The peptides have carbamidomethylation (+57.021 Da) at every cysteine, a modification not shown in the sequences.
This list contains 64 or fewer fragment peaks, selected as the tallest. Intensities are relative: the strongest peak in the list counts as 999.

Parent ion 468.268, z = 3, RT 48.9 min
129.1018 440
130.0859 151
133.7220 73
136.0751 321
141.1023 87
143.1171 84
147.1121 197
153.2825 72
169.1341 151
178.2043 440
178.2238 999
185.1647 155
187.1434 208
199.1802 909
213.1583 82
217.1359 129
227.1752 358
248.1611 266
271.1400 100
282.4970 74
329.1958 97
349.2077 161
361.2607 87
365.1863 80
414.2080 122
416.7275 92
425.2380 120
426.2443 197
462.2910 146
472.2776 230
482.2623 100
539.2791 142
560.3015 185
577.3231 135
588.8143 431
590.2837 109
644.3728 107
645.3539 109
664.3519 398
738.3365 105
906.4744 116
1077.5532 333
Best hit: LLVGNK[+114.0429]SDLTTK
Match confidence: very high, 99%
Modified residues: a diglycine remnant of ubiquitin on K6
Monoisotopic mass: 1401.7827 Da
Explained intensity: 52%
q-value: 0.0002
Measured neutral mass: 1401.782 Da
Assignments:
y1 147.1121
y2 248.1611
y3 349.2077
y4 462.2910
y5 577.3231
y6 664.3519
y9 1077.5532
y9 2+ 539.2791
y10 2+ 588.8143
y11 2+ 645.3539
b2 227.1752
y1-H2O 129.1018
y1-NH3 130.0859
a2 199.1802
int LV-CO 185.1647
int LV 213.1583
int VGN 271.1400
int GNK[+114.0429] 414.2080

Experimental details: The material is from Homo sapiens. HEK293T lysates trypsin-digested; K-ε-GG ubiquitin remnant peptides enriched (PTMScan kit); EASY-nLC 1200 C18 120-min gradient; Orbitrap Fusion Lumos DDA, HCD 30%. The sample: strain: HEK293T; material: cells; genotype: mysterin ATPase mutant (K2426A/K2775A) overexpression; extract: K-ε-GG ubiquitin remnant peptide enrichment. Protease used: trypsin. Setup: Orbitrap Fusion Lumos, HCD.